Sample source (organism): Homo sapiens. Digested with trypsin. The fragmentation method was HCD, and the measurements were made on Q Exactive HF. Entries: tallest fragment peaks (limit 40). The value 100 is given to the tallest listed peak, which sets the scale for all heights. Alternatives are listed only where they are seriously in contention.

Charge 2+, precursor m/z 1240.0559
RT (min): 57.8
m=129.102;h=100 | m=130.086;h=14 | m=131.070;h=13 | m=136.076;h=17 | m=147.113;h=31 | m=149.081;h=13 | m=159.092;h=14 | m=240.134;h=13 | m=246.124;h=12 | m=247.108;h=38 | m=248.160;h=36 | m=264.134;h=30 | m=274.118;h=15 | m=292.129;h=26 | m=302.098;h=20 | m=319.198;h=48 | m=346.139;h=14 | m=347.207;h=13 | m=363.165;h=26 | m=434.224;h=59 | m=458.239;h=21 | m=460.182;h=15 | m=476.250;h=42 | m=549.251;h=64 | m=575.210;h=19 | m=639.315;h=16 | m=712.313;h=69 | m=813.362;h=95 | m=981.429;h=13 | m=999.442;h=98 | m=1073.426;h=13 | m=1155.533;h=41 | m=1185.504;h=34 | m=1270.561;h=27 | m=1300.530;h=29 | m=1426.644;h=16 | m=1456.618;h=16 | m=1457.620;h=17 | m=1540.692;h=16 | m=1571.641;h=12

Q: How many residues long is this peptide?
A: 22 residues in total.

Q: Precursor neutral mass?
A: 2478.097 Da, found by subtracting 1.00728 from the m/z and multiplying the difference by 2.

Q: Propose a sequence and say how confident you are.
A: AFKQ(deam)YANDNGVDGVWTYDDATK 0.99

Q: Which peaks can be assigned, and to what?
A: {"y1-H2O+": 129.102, "y1-NH3+": 130.086, "Y immonium": 136.076, "y1+": 147.113, "W immonium": 159.092, "y2+": 248.160, "internal-DDA": 302.098, "y3+": 319.198, "b3+": 347.207, "y4+": 434.224, "b4-H2O+": 458.239, "b4+": 476.250, "y5+": 549.251, "b5+": 639.315, "y6+": 712.313, "y7+": 813.362, "y8-H2O+": 981.429, "y8+": 999.442, "y10+": 1155.533, "y11+": 1270.561, "y13+": 1426.644, "y14+": 1540.692}

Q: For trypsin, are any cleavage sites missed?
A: n = 1; after K3.

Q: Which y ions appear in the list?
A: y1, y2, y3, y4, y5, y6, y7, y8, y10, y11, y13 and y14.

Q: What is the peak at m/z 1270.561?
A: m/z 1270.561 corresponds to y11+, i.e. the last 11 residues (DGVWTYDDATK), charge 1+.

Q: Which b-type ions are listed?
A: b3, b4 and b5.